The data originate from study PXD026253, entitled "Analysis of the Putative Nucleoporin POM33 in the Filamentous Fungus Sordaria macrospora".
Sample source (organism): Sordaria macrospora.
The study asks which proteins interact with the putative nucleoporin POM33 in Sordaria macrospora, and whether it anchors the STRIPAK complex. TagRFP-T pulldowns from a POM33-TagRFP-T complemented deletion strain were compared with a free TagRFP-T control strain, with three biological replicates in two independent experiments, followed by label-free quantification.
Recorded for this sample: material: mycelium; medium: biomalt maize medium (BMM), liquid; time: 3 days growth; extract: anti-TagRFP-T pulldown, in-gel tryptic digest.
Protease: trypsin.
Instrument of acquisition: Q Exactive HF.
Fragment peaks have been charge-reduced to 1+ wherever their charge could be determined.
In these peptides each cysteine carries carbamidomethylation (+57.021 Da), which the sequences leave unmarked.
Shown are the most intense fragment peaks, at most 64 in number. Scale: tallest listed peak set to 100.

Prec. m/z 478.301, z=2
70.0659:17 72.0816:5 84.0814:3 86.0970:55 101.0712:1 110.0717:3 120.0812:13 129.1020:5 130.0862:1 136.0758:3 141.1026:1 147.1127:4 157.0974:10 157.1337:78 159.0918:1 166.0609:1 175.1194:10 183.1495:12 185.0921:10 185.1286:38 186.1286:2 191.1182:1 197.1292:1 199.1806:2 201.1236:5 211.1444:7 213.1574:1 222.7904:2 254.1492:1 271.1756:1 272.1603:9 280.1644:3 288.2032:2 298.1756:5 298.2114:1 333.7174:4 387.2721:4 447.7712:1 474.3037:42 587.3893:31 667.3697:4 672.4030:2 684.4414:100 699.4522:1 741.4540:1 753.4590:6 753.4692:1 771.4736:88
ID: AISPLSVLR
Chance of being right: 99%
Also possible: none close
PTMs: none
Chemical formula: C43H78N12O12
Cleavages seen: 7 of 8
Protein: amidase (SMACR_01628, A0A8S8ZWM5)
Species: Sordaria macrospora
Measured neutral mass: 954.587 Da
Termini: one end was not made by the enzyme
Peak assignments:
70.0659 17 imm(P)
72.0816 5 imm(V)
84.0814 3 ?
86.0970 55 imm(L/I)
101.0712 1 ?
110.0717 3 ?
120.0812 13 ?
129.1020 5 ?
130.0862 1 ?
136.0758 3 ?
141.1026 1 ?
147.1127 4 ?
157.0974 10 int(SP-CO)
157.1337 78 a2
159.0918 1 ?
166.0609 1 ?
175.1194 10 y1
183.1495 12 int(PL-CO)
185.0921 10 int(SP)
185.1286 38 b2
186.1286 2 ?
191.1182 1 ?
197.1292 1 ?
199.1806 2 ?
201.1236 5 int(IS)
211.1444 7 int(PL)
213.1574 1 ?
222.7904 2 ?
254.1492 1 b3-H2O
271.1756 1 y2-NH3
272.1603 9 b3
280.1644 3 int(ISP-H2O)
288.2032 2 y2
298.1756 5 int(ISP)
298.2114 1 ?
333.7174 4 y6-H2O++
387.2721 4 y3
447.7712 1 ?
474.3037 42 y4
587.3893 31 y5
667.3697 4 ?
672.4030 2 ?
684.4414 100 y6
699.4522 1 ?
741.4540 1 ?
753.4590 6 y7-H2O
753.4692 1 ?
771.4736 88 y7